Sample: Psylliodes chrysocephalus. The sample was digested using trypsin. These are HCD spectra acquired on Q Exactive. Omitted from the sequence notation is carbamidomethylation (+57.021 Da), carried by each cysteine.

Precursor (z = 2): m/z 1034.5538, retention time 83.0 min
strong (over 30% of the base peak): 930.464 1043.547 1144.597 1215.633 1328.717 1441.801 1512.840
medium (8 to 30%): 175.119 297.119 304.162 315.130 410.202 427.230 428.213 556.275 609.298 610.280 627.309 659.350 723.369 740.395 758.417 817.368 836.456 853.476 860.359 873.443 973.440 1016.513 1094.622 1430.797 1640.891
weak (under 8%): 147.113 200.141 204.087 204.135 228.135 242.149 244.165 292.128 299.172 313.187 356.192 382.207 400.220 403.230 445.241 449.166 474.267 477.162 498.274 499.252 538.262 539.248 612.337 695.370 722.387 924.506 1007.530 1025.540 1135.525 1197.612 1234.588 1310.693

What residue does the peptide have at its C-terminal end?
That is arginine (R).

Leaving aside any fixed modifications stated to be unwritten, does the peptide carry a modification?
No.

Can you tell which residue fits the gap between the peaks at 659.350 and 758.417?
The residue mass of valine (V) is 99.068, which matches the gap of 99.067.

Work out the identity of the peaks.
| m/z | ion |
|---|---|
| 175.12 | y1 |
| 200.14 | internal NL-28 |
| 228.14 | internal NL |
| 242.15 | internal LQ |
| 297.12 | b3-18 |
| 299.17 | internal ANL |
| 304.16 | y2 |
| 313.19 | internal LQA |
| 315.13 | b3 |
| 356.19 | internal NLQ |
| 400.22 | a4 |
| 403.23 | y3 |
| 410.20 | b4-18 |
| 427.23 | internal ANLQ |
| 428.21 | b4 |
| 474.27 | y4 |
| 538.26 | b5-18 |
| 539.25 | b5-17 |
| 556.28 | b5 |
| 609.30 | b6-18 |
| 610.28 | b6-17 |
| 627.31 | b6 |
| 659.35 | y6 |
| 722.39 | b7-18 |
| 723.37 | b7-17 |
| 740.40 | b7 |
| 758.42 | y7 |
| 836.46 | b8-17 |
| 853.48 | b8 |
| 873.44 | y8 |
| 930.46 | y9 |
| 1043.55 | y10 |
| 1144.60 | y11 |
| 1197.61 | y12-18 |
| 1215.63 | y12 |
| 1310.69 | b13 |
| 1328.72 | y13 |
| 1441.80 | y14 |
| 1512.84 | y15 |
| 1640.89 | y16 |

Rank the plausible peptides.
EANLQALIATLGDVNAAVER, 0.99

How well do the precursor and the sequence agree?
Using the theoretical m/z of 1034.5553, one obtains an error of -1.4 ppm.

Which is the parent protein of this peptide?
Ubiquilin-like protein (PSYICH_LOCUS4420, A0A9P0GA81), residues 542 to 561.

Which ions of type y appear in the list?
y1, y2, y3, y4, y6, y7, y8, y9, y10, y11, y12, y13, y14, y15 and y16.